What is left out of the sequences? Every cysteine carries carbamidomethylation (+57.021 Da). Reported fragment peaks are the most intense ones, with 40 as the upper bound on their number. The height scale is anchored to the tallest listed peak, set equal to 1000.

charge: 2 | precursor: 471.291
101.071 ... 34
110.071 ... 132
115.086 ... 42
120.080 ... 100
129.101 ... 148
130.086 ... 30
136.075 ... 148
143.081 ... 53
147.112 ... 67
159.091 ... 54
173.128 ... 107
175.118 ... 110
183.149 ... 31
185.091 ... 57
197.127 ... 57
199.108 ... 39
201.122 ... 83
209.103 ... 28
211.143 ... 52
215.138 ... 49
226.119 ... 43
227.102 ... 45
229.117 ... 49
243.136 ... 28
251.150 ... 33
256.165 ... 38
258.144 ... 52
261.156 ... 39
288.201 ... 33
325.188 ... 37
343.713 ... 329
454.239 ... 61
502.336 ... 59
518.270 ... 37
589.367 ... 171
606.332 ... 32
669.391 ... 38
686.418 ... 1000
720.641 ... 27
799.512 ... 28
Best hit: AAIPSTILR
Chance of being right: 0.99
Other contenders: none close
Modified residues: none | Molecular formula: C42H76N12O12 | Explained intensity: 60% | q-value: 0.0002 | Species: Homo sapiens | Precursor neutral mass: 940.567 Da | Order taken from the database: T6-I7
Marked peaks: y1+ 175.12; y2+ 288.20; y4+ 502.34; y5+ 589.37; y6+ 686.42; y6++ 343.71; y7+ 799.51; b2+ 143.08; b3+ 256.17; y6-NH3+ 669.39; a2+ 115.09; IP-CO internal 183.15; PS internal 185.09; TI-H2O internal 197.13; IP internal 211.14; TI internal 215.14

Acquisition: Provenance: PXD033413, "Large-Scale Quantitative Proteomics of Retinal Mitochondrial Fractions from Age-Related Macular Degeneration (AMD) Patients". Organism(s): Homo sapiens. Experimental condition: material: retinal pigment epithelium, organelle-enriched fraction; clinical group: early AMD (Minnesota Grading System stage 2). Digestion: trypsin. These spectra were measured on Orbitrap Fusion Lumos.